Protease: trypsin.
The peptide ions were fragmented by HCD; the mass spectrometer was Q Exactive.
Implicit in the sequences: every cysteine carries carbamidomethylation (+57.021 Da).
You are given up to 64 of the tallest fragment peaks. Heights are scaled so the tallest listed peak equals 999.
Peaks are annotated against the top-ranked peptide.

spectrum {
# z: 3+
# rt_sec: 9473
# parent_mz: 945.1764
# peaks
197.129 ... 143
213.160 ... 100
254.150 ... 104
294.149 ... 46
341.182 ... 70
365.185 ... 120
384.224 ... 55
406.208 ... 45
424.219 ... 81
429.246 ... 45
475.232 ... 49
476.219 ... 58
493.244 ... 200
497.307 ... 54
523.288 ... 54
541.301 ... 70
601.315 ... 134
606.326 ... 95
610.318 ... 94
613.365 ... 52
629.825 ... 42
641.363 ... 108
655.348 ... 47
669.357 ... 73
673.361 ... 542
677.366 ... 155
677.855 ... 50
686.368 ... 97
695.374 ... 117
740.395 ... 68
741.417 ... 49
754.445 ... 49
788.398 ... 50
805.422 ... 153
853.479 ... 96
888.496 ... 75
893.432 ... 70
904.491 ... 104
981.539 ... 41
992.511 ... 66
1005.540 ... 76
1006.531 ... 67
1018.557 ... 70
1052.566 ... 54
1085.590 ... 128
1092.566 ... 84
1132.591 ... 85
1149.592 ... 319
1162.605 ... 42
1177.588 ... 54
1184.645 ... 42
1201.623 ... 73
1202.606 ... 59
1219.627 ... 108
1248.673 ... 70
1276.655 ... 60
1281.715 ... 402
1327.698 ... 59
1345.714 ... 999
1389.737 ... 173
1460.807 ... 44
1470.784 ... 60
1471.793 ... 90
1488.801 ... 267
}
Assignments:
1345.71,y13
673.36,y13²⁺
1281.72,y13-CH4SO
1149.59,y11
1488.80,b14
493.24,y4
1389.74,b13
677.37,y6
805.42,y7
197.13,internal VP
601.32,b11-H2O²⁺
1085.59,y11-CH4SO
365.19,y3
695.37,b13²⁺
641.36,y13-CH4SO²⁺
1219.63,b11
254.15,internal GVP
904.49,y8
213.16,b2
686.37,b13-H2O²⁺
606.33,y5
610.32,b11²⁺
1471.79,b14-H2O isotope
1132.59,b10
1092.57,y10
1005.54,y9
1201.62,b11-H2O
541.30,internal PVGSTV
1018.56,b9
341.18,internal PVGS
1248.67,y12
1006.53,b20-NH3²⁺
1470.78,b14-H2O
1327.70,y13-H2O
1202.61,b11-NH3
476.22,y4-NH3
384.22,b4
497.31,b5
613.37,y6-CH4SO
788.40,y7-NH3
475.23,y4-H2O
754.45,b7
294.15,y2
429.25,y4-CH4SO
1460.81,a14
Top candidate: VLNGLKETYNSLGVPVGSTVQAIQAM(ox)K
Confidence: 99%
Molecular formula: C124H209N33O40S; Share of listed intensity explained: 85%; Backbone bonds with an ion: 20 of 26; Observed mass: 2832.507 Da; Order not fixed by the main ion series: V1-L2, N3-G4, K6-E7, T8-Y9, L12-G13, M26-K27